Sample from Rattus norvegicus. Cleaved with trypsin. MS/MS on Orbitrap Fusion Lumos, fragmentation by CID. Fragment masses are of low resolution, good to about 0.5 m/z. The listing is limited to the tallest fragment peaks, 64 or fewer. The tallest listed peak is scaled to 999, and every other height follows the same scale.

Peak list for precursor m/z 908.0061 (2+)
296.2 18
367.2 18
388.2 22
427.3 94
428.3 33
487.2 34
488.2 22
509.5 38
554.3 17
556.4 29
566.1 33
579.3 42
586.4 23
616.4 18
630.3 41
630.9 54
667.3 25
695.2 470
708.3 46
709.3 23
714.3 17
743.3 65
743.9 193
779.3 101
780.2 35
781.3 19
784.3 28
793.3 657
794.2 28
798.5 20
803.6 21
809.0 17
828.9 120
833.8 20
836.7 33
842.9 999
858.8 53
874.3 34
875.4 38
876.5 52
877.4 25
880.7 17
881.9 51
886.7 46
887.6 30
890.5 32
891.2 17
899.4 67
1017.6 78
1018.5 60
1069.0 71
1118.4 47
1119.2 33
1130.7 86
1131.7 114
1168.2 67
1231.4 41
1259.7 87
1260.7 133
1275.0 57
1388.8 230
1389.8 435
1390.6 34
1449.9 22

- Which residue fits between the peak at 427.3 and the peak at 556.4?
  Observed difference: 129.1. Matching residue: glutamate (E). Residue mass: 129.0.

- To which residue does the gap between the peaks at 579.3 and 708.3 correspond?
  The match is glutamate (E): gap 129.0, residue mass 129.0.

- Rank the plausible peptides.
  1. [+229.1629]-HPDEPVLLEEPVVL | confident

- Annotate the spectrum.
  y4 427.3; y4 iso1 428.3; y5 556.4; b3 579.3; b10++ 695.2; b4 708.3; b4 iso1 709.3; b12++ 793.3; y7 798.5; b13++ 842.9; a6 876.5; b7 1017.6; b7 iso1 1018.5; b8 1130.7; b9 1259.7; b10 1388.8

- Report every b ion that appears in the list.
  b3, b4, b7, b8, b9, b10, b12 and b13.

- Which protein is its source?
  Aldo-keto reductase family 1 member A1 (Akr1a1, P51635), residues 222 to 235.

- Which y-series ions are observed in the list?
  y4, y5 and y7.

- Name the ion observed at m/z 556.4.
  The peak at m/z 556.4 belongs to y5, i.e. the last 5 residues (EPVVL), charge 1+.